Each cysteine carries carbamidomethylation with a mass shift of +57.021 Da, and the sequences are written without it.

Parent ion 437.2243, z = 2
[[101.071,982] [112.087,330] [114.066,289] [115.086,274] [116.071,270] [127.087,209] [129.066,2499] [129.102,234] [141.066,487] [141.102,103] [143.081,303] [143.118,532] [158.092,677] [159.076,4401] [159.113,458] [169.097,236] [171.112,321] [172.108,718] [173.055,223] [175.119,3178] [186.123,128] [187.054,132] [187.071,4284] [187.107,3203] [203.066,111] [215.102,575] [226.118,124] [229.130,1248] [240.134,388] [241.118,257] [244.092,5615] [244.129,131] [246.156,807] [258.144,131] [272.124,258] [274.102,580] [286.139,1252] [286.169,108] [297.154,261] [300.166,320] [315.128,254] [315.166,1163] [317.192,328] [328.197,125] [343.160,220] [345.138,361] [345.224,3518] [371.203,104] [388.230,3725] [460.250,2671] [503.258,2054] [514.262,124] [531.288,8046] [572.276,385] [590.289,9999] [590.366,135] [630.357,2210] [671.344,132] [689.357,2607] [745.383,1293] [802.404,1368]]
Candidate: AGDVADVAR, confident
Mods: none | Chemical formula: C35H60N12O14 | Matched intensity: 66% | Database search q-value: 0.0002 | Residues whose order the peaks leave open: none
Assigned peaks: y1 (175.12), y2 (246.16), y3 (345.22), y4 (460.25), y5 (531.29), y6 (630.36), y7 (745.38), y8 (802.40), b2 (129.07), b3 (244.09), b4 (343.16), y1-NH3 (158.09), y2-NH3 (229.13), y3-NH3 (328.20), y5-NH3 (514.26), a2 (101.07), a4 (315.17), VA-CO internal (143.12), AD-CO internal (159.08), VA internal (171.11), GD internal (173.06), AD internal (187.07), DV-CO internal (187.11), DV internal (215.10), GDV internal (272.12), DVA internal (286.14), immonium R-NH3 (112.09)

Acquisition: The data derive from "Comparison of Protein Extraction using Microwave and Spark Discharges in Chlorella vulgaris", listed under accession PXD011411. The sample under study is from Chlorella vulgaris. The study compares protein extraction from the green alga Chlorella vulgaris by classical microwave treatment and by a self-developed spark discharge (plasma), and looks at protein modifications to judge which method is gentler. Proteins were recovered from the supernatant and the pellet, processed either directly after treatment or after 2 h incubation on ice. Conditions of this sample: material: whole cells; treatment: spark discharge; extract: pellet; time: directly processed. Proteins were proteolysed with trypsin. Acquisition details: instrument Q Exactive, fragmentation HCD.